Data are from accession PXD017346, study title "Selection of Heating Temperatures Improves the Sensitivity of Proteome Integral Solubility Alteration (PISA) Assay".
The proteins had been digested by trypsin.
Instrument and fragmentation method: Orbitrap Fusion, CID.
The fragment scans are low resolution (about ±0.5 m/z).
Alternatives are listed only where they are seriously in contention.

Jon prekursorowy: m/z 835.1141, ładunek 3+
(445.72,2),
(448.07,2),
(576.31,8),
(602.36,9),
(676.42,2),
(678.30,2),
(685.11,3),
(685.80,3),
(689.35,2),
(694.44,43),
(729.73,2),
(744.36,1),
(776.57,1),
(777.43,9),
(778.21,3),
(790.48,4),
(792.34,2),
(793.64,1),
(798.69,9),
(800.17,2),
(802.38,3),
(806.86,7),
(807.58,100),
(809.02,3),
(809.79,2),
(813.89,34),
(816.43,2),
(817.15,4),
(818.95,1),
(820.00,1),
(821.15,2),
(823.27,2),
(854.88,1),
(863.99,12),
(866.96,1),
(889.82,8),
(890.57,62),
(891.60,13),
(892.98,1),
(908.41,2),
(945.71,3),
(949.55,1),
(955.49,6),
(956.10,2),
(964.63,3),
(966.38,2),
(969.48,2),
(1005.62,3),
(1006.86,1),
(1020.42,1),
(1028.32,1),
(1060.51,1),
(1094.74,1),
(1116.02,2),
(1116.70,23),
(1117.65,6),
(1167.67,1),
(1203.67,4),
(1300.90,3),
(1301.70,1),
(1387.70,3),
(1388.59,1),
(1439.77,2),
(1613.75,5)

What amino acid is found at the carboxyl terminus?
Arginine, symbol R.

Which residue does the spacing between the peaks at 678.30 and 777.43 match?
The gap is 99.13, which matches valine (V), residue mass 99.07.

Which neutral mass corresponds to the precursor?
The m/z less the proton mass (1.00728), all multiplied by 3, is 2502.320 Da.

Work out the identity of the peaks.
576.31 is y5; 790.48 is y7; 1005.62 is y9; 1203.67 is y11; 602.36 is y11++; 1387.70 is y13; 694.44 is y13++; 1613.75 is y15; 807.58 is y15++; 863.99 is y16++; 678.30 is b4; 777.43 is b5; 890.57 is b6; 1116.70 is b8; 1300.90 is b10; 964.63 is b16++; 798.69 is y15-H2O++; 955.49 is b16-H2O++; 891.60 is b6 isotope; 1117.65 is b8 isotope; 1388.59 is y13 isotope

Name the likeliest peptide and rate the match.
- (tmt)-ITSFVIPEPSPTSQTIQEGSR, 99%